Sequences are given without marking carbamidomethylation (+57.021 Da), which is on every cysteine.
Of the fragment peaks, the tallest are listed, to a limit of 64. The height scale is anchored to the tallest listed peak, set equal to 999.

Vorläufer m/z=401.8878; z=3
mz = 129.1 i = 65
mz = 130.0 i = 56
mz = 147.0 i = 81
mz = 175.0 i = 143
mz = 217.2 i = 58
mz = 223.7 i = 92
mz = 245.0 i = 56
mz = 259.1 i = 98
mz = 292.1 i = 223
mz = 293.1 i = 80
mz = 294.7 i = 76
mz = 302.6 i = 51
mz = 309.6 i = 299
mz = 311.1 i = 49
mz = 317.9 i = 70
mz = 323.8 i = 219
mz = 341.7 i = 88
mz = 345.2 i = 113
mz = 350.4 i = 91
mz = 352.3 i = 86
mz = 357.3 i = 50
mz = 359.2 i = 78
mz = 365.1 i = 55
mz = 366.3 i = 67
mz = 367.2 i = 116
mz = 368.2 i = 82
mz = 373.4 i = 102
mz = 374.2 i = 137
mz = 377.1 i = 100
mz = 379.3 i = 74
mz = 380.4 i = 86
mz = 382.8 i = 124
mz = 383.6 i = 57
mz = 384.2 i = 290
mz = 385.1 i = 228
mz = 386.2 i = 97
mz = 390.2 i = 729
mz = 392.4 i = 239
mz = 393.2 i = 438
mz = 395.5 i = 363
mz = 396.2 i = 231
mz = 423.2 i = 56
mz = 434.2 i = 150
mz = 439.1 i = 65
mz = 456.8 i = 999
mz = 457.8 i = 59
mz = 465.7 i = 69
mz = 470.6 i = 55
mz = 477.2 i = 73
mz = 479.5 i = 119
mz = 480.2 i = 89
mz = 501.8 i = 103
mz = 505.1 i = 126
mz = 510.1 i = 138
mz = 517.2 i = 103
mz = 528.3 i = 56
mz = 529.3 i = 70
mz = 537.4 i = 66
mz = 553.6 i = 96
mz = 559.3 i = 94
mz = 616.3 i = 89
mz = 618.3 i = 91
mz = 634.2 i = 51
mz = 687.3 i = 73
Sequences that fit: {"PGHPGAAEQLVK": 0.99}
Molecular formula: C53H86N16O16
Bonds covered: 6 of 11
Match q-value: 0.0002
Residues whose order the peaks leave open: P1-H3, P4-G5, E8-Q9, L10-V11
Annotation:
456.8	y9^2
292.1	b3
517.2	b6
259.1	b6^2
223.7	b5^2
616.3	y5
147.0	y1
294.7	b7^2
687.3	y6
529.3	b11^2
129.1	y1-18
423.2	b9^2

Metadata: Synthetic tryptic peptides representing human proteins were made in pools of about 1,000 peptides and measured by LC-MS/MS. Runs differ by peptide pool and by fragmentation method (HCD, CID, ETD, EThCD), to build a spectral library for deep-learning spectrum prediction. Sample details: run type: standard; material: synthetic tryptic peptide pool. Which instrument and fragmentation? Orbitrap Fusion ETD and CID. Fragment m/z values are accurate only to about 0.5. Sample: chemically synthesised peptides.